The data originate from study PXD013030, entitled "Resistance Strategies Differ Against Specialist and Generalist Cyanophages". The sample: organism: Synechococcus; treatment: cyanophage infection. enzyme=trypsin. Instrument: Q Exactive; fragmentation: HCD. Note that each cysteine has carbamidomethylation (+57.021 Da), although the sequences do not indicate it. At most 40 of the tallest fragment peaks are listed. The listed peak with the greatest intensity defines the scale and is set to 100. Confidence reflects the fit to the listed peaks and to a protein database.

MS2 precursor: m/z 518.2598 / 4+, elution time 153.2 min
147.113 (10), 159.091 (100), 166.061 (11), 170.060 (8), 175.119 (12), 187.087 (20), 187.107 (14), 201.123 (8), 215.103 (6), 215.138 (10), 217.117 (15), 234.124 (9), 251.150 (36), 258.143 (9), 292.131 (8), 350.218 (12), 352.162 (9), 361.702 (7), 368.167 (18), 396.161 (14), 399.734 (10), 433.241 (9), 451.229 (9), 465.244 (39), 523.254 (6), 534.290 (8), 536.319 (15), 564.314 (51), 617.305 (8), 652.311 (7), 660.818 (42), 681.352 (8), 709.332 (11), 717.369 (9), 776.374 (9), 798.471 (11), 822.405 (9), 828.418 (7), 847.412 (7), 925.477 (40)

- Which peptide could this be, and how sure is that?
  {"IHVDVWSGNHPFFTGTQK": 0.99}

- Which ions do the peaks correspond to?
  y1+ = 147.11, W immonium = 159.09, internal VD-CO = 187.11, internal VD = 215.10, b2+ = 251.15, y2-NH3+ = 258.14, b3+ = 350.22, internal HVD = 352.16, internal SGNH = 396.16, y4+ = 433.24, internal HVDV = 451.23, b4+ = 465.24, y9-NH3++ = 523.25, y5+ = 534.29, a5+ = 536.32, b5+ = 564.31, y11++ = 617.31, y12-NH3++ = 652.31, y12++ = 660.82, y6+ = 681.35, y7+ = 828.42, y8+ = 925.48

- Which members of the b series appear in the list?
  b2, b3, b4 and b5.

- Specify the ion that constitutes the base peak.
  m/z 159.091 is identified as W immonium, representing the immonium ion of tryptophan.